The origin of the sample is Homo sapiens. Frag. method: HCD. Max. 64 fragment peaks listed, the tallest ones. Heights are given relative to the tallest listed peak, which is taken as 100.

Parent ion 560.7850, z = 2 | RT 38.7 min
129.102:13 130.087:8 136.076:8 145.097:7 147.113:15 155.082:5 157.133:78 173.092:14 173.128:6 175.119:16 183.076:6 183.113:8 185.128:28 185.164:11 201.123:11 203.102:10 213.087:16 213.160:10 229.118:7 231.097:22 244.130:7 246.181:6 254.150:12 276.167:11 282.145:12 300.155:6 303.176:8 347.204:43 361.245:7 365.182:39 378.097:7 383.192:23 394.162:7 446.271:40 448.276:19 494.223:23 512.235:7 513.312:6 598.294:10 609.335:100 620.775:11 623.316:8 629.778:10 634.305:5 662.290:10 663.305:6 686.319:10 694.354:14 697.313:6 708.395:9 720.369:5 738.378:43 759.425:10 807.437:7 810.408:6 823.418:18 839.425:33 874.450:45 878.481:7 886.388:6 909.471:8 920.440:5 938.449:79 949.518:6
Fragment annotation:
136.08	immonium Y
145.10	AT-CO internal
155.08	a2
173.09	AT internal
173.13	VT-CO internal
175.12	y1
183.08	b2
183.11	VT-H2O internal
201.12	VT internal
203.10	TE-CO internal
213.09	TE-H2O internal
231.10	TE internal
254.15	a3
276.17	y2
282.15	b3
347.20	y3
365.18	b4-H2O
383.19	b4
394.16	TEY internal
446.27	y4
494.22	b5-H2O
512.24	b5
609.34	y5
720.37	y6-H2O
738.38	y6
839.43	y7
Top candidate: (-17.03)-QAVTEYVATR, probability 99%
PTMs: cyclisation to pyroglutamate on the N-terminus
Chemical formula: C49H77N13O17
Backbone bonds with an ion: 8 of 9
Measured neutral mass: 1119.555 Da
Residues the ladder does not order: Q1-A2